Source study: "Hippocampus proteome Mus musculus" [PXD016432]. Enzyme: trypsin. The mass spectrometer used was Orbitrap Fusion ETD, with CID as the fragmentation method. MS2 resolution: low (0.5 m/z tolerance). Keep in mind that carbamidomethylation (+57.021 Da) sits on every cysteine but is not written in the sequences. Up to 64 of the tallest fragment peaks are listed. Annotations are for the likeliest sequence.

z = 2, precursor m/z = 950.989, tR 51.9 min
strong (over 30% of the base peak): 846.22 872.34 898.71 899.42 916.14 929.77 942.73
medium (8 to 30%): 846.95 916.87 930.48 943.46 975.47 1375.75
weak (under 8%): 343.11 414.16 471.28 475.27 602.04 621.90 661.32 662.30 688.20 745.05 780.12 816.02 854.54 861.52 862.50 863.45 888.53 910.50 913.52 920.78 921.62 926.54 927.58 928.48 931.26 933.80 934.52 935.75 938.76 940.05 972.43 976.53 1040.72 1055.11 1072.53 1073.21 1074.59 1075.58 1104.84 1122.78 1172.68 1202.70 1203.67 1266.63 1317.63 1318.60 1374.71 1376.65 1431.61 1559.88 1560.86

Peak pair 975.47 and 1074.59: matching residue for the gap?
Spacing 99.12 -> valine (V), residue mass 99.07.

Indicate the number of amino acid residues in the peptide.
Number of residues: 18.

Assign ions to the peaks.
475.27 is y4, 661.32 is y6, 861.52 is y8, 975.47 is y9, 1074.59 is y10, 1202.70 is y11, 602.04 is y11++, 1317.63 is y12, 1374.71 is y13, 780.12 is y15++, 872.34 is y17++, 343.11 is b3, 414.16 is b4, 926.54 is b9, 662.30 is y6 iso1, 862.50 is y8 iso1, 927.58 is b9 iso1, 976.53 is y9 iso1, 1075.58 is y10 iso1, 1203.67 is y11 iso1

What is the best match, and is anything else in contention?
[+43.0058]-DLAALGDKVNSLGETAQR
How sure: fairly high, 85%
Next best: -

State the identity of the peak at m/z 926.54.
The annotation at m/z 926.54 is b9, which stands for the first 9 residues (DLAALGDKV), charge 1+.

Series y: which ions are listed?
y4, y6, y8, y9, y10, y11, y12, y13, y15 and y17.

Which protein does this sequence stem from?
Spectrin alpha chain, non-erythrocytic 1 (Sptan1, P16546), residues 1281 to 1298.

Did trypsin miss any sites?
It contains 1, located after K8.